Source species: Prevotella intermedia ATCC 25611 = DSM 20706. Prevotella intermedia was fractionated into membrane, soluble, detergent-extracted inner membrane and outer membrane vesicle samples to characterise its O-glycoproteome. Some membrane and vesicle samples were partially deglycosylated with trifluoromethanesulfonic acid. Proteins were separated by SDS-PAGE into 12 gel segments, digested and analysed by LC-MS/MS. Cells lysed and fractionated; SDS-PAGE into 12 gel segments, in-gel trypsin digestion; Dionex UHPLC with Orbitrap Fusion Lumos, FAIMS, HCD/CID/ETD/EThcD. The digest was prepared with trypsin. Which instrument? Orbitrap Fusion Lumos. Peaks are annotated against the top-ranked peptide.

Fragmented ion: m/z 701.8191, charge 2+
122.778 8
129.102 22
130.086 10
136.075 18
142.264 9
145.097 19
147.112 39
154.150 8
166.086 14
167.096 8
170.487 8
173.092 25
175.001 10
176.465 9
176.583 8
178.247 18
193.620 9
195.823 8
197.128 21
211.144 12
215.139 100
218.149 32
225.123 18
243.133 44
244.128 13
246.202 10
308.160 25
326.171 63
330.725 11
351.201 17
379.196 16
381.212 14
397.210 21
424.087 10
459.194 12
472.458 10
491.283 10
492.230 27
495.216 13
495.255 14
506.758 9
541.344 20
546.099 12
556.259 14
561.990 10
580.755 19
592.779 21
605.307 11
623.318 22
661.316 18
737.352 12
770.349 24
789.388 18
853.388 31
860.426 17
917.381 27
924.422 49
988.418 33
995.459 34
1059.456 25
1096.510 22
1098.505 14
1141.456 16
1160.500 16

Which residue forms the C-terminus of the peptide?
K, lysine.

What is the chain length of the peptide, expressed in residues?
The peptide is 12 residues long.

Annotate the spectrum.
215.139 (a2); 326.171 (b3-H2O); 924.422 (y8-CH4SO); 243.133 (b2); 147.112 (y1); 995.459 (y9-CH4SO); 988.418 (y8); 218.149 (y2); 853.388 (y7-CH4SO); 917.381 (y7); 1059.456 (y9); 173.092 (int(TA)); 770.349 (y6); 623.318 (y5); 129.102 (y1-H2O); 1096.510 (y10-CH4SO); 397.210 (b4-H2O); 145.097 (int(TA-CO)); 580.755 (y10 2+); 136.075 (imm Y); 225.123 (b2-H2O); 1160.500 (y10); 381.212 (y3); 495.255 (y4); 244.128 (int(TAA)); 459.194 (y7 2+); 130.086 (y1-NH3)

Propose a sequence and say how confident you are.
1) ELTAAM[+15.9949]M[+15.9949]QNYAK: 99%

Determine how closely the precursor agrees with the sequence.
We calculate m/z 701.8207, so the error is -2.3 ppm.

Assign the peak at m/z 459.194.
What appears at m/z 459.194 is y7 2+, namely the last 7 residues (MMQNYAK), charge 2+.

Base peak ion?
Peak m/z 215.139 -> a2: the first 2 residues (EL), charge 1+, minus CO.

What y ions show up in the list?
y1, y2, y3, y4, y5, y6, y7, y8, y9 and y10.